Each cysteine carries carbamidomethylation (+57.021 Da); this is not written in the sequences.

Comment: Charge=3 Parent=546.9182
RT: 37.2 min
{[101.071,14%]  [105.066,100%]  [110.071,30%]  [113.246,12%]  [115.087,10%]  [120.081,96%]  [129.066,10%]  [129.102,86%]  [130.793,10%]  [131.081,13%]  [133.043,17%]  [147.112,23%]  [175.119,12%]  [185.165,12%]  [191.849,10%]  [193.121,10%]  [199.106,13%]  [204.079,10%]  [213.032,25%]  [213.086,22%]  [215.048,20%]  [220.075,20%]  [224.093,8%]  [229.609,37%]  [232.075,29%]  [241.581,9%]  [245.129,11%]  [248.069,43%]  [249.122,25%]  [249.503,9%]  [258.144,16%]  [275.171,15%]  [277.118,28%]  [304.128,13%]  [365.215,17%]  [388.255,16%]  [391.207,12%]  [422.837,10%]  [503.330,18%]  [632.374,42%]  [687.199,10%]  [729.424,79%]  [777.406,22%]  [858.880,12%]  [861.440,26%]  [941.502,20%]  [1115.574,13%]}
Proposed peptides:
- SCFESSPDPELKSR - 0.99
Matched intensity: 34% | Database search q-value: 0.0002 | Observed mass: 1637.733 Da
Marked peaks: 120.081 -> Imm-F; 133.043 -> Imm-C(cam); 175.119 -> y1; 220.075 -> a2; 248.069 -> b2; 365.215 -> y6^2+; 503.330 -> y4; 632.374 -> y5; 729.424 -> y6; 941.502 -> y8; 1115.574 -> y10

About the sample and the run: The sample was prepared from Homo sapiens. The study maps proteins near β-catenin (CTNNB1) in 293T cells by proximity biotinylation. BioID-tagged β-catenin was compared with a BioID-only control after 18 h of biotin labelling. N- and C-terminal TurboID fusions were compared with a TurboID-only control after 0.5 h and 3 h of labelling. Digestion was done with trypsin. Setup: LTQ Orbitrap Velos, HCD.